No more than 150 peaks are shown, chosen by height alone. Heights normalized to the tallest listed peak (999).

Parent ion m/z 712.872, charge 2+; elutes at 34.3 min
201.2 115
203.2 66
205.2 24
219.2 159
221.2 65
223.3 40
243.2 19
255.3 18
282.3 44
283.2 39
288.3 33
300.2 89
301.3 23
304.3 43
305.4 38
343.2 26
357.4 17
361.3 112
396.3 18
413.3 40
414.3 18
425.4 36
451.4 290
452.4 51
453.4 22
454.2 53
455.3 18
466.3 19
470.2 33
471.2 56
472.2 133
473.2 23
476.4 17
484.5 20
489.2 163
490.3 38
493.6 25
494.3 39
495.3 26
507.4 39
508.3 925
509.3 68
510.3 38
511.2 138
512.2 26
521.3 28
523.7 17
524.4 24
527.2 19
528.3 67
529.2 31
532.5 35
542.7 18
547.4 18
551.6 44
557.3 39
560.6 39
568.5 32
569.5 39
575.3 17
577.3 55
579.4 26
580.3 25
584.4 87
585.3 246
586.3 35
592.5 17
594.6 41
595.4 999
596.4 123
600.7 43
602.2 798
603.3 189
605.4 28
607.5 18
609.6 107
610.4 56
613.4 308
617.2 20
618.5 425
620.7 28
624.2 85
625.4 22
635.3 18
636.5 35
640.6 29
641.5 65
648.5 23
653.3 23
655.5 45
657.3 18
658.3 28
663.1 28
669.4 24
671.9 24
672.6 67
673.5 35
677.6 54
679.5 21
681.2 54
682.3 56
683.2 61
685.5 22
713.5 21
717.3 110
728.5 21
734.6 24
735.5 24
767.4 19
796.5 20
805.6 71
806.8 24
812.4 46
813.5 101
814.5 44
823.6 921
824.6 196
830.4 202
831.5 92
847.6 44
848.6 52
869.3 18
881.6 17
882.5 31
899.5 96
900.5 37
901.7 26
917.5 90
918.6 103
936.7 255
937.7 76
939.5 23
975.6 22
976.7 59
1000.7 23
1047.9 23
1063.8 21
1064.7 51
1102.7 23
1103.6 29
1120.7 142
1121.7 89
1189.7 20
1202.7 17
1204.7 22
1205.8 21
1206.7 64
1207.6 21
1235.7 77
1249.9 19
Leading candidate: [Acetyl]-M[Oxidation]NGQLDLSGK[iTRAQ8plex]
Probability correct: 0.99
Modifications: acetylation on the N-terminus, oxidation on M1 and an iTRAQ 8-plex tag on K10; Chemical formula: C52[13C]7H101N16[15N]O21S; Matched intensity: 63%; Bond coverage: 9 of 9; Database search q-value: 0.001; Residues the ladder does not order: none
Annotated peaks:
451.4 → y1
508.3 → y2
595.4 → y3
823.6 → y5
936.7 → y6
1064.7 → y7
1121.7 → y8
1235.7 → y9
618.5 → y9++
361.3 → b3
489.2 → b4
602.2 → b5
717.3 → b6
830.4 → b7
917.5 → b8
805.6 → y5-H2O
918.6 → y6-H2O
609.6 → y9-H2O++
343.2 → b3-H2O
471.2 → b4-H2O
472.2 → b4-NH3
584.4 → b5-H2O
585.3 → b5-NH3
813.5 → b7-NH3
899.5 → b8-H2O
452.4 → y1 13C
473.2 → b4-NH3 13C
509.3 → y2 13C
586.3 → b5-NH3 13C
596.4 → y3 13C
603.3 → b5 13C
814.5 → b7-NH3 13C
824.6 → y5 13C
831.5 → b7 13C
937.7 → y6 13C

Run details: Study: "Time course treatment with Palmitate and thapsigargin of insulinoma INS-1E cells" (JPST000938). Sample species: Rattus rattus. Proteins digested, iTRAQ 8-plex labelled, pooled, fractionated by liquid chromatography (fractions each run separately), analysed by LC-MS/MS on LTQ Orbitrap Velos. Peptides were produced with trypsin as the protease. MS/MS on LTQ Orbitrap Velos, fragmentation by CID. MS2 resolution: low (0.5 m/z tolerance).